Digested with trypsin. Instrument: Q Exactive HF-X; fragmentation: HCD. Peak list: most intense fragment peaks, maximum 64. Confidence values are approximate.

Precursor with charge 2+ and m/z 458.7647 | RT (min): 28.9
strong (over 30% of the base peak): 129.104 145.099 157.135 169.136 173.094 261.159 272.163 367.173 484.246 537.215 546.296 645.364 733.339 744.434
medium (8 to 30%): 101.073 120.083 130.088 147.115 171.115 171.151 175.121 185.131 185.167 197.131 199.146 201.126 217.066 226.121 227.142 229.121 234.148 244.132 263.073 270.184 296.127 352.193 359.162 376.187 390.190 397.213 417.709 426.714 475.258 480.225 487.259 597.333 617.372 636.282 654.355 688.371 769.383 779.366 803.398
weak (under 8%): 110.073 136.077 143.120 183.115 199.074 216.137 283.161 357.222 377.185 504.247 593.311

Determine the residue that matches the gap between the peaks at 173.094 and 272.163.
The separation is 99.069, consistent with valine (V) at residue mass 99.068.

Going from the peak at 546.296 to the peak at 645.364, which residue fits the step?
The two peaks differ by 99.068; this matches valine (V), residue mass 99.068.

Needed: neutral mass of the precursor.
With 1.00728 as the proton mass, (m/z − 1.00728) × 2 = 915.515 Da.

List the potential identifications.
TAVVAVDNK, probability 99%

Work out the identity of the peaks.
b2: 173.094
a2: 145.099
y6: 645.364
y5: 546.296
y2: 261.159
y1-H2O: 129.104
y7: 744.434
b3: 272.163
y1: 147.115
y2-NH3: 244.132
y3: 376.187
y4: 475.258
y1-NH3: 130.088
AVV internal: 270.184
y3-NH3: 359.162

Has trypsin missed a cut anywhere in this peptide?
Zero missed sites.

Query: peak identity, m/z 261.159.
What appears at m/z 261.159 is y2, namely the last 2 residues (NK), charge 1+.

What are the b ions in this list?
b2 and b3.

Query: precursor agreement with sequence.
The error is +13.4 ppm relative to the theoretical m/z of 458.7585.